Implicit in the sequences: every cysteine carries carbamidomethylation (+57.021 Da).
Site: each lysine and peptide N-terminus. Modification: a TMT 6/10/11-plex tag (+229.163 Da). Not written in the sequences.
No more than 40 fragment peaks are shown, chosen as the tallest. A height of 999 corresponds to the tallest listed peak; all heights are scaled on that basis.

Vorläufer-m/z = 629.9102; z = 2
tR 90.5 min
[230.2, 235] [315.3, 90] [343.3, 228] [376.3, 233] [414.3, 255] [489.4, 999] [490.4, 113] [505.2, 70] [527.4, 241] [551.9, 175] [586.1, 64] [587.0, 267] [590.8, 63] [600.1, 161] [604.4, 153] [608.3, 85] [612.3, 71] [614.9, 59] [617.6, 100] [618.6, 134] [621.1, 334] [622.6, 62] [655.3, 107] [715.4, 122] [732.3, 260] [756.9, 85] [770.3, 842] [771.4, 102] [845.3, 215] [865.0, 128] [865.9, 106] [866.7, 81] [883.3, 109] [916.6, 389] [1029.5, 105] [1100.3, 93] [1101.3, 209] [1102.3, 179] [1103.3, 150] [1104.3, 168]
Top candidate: LAIQDLK
Confidence: almost certain, 99%
Mods: only the fixed ones
Elemental formula: C52[13C]8H105N11[15N]2O15
Calculated mass: 1257.8062 Da
Error: -0.3 ppm
Share of listed intensity explained: 63%
Bonds covered: 6 of 6
Neutral mass: 1257.806 Da
Residues whose order the peaks leave open: none
Peak labels:
[230.2, 235] [?] [315.3, 90] [a1] [343.3, 228] [b1] [376.3, 233] [y1] [414.3, 255] [b2] [489.4, 999] [y2] [490.4, 113] [y2 M+1] [505.2, 70] [?] [527.4, 241] [b3] [551.9, 175] [?] [586.1, 64] [?] [587.0, 267] [?] [590.8, 63] [?] [600.1, 161] [?] [604.4, 153] [y3] [608.3, 85] [?] [612.3, 71] [?] [614.9, 59] [?] [617.6, 100] [?] [618.6, 134] [?] [621.1, 334] [prec-H2O^2] [622.6, 62] [?] [655.3, 107] [b4] [715.4, 122] [y4-NH3] [732.3, 260] [y4] [756.9, 85] [?] [770.3, 842] [b5] [771.4, 102] [b5 M+1] [845.3, 215] [y5] [865.0, 128] [?] [865.9, 106] [?] [866.7, 81] [?] [883.3, 109] [b6] [916.6, 389] [y6] [1029.5, 105] [?] [1100.3, 93] [?] [1101.3, 209] [?] [1102.3, 179] [?] [1103.3, 150] [?] [1104.3, 168] [?]

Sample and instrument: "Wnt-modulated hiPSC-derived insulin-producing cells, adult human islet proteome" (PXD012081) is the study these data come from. The sample comes from Homo sapiens. Recorded for this sample: run type: fraction series; material: hiPSC-derived pancreatic endocrine cells and adult pancreatic islets (mixed in TMT pool); extract: basic pH reversed-phase peptide fraction. Enzyme: trypsin. The measurements used Orbitrap Fusion as the mass spectrometer and CID for fragmentation. Fragment masses are of low resolution, good to about 0.5 m/z.